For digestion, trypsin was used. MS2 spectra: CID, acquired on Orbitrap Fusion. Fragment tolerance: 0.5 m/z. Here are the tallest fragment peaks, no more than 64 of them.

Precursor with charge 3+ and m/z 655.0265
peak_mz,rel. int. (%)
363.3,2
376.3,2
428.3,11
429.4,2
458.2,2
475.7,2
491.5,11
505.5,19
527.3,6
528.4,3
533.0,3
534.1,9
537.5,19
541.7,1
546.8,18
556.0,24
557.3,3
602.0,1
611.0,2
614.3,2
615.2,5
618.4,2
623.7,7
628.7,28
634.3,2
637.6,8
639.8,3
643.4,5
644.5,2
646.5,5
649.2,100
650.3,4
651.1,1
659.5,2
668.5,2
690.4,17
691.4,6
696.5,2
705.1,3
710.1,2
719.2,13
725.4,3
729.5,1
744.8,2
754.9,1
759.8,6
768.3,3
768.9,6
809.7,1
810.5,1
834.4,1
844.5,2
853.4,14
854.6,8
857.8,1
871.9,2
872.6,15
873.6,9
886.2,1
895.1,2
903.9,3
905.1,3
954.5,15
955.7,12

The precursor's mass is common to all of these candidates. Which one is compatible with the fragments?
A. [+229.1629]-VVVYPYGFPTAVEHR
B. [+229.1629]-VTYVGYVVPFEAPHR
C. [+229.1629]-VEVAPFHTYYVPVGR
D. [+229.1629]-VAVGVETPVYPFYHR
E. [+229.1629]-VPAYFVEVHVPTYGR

Best fit: C

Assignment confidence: secure
Annotated peaks: {"428.3": "y4", "429.4": "y4 iso1", "505.5": "b7++", "527.3": "y5", "528.4": "y5 iso1", "537.5": "y9-H2O++", "556.0": "b8++", "557.3": "b3", "637.6": "b9++", "649.2": "precursor-H2O+++", "690.4": "y6", "691.4": "y6 iso1", "719.2": "b10++", "725.4": "b5", "853.4": "y7", "872.6": "b6", "873.6": "b6 iso1", "954.5": "y8", "955.7": "y8 iso1"}